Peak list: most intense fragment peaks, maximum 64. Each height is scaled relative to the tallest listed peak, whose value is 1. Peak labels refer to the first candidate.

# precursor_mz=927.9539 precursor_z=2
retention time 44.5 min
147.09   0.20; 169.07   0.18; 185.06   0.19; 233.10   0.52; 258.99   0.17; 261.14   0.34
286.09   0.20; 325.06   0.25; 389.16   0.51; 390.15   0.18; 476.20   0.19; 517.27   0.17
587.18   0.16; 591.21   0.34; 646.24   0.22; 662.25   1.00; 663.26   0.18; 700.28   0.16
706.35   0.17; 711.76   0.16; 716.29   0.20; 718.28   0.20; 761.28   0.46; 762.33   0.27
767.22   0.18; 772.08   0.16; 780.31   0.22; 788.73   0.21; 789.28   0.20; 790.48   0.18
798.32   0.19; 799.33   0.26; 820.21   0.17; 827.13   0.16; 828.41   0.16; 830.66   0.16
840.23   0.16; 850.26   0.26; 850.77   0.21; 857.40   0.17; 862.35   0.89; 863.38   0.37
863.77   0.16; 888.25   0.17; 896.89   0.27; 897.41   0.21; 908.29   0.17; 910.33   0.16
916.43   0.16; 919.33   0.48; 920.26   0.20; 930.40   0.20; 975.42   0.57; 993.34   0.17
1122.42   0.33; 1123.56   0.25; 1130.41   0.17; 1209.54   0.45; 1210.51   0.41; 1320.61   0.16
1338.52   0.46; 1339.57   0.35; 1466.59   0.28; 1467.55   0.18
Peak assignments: 147.09 y1 +K | 476.20 y5 | 591.21 y6 +D | 662.25 y7 +A | 761.28 y8 +V | 862.35 y9 +T | 975.42 y10 +L | 1122.42 y11 +F | 1209.54 y12 +S | 1338.52 y13 +E | 1466.59 y14 +Q | 261.14 b2 +M[Oxidation]I | 389.16 b3 +Q | 517.27 b4 +Q | 646.24 b5 +E | 993.34 b8 +SFL | 1320.61 y13-H2O | 716.29 b6-NH3 | 233.10 a2 | 919.33 precursor-H2O++ | 390.15 b3 iso1 | 663.26 y7 iso1 | 762.33 y8 iso1 | 863.38 y9 iso1 | 1123.56 y11 iso1 | 1210.51 y12 iso1 | 1339.57 y13 iso1 | 1467.55 y14 iso1
Top hit: M[Oxidation]IQQESFLTVADNSGAK
Est. probability: 0.99
PTMs: oxidation on M1 | Theoretical neutral mass: 1853.8829 Da | Precursor error: +5.6 ppm | Share of listed intensity explained: 60%

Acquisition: Sample details: organism: marine plankton community; material: filtered near-surface seawater particles. The proteins had been digested by trypsin. Mass spectrometer used: Orbitrap Fusion. MS2 resolution: low (0.5 m/z tolerance).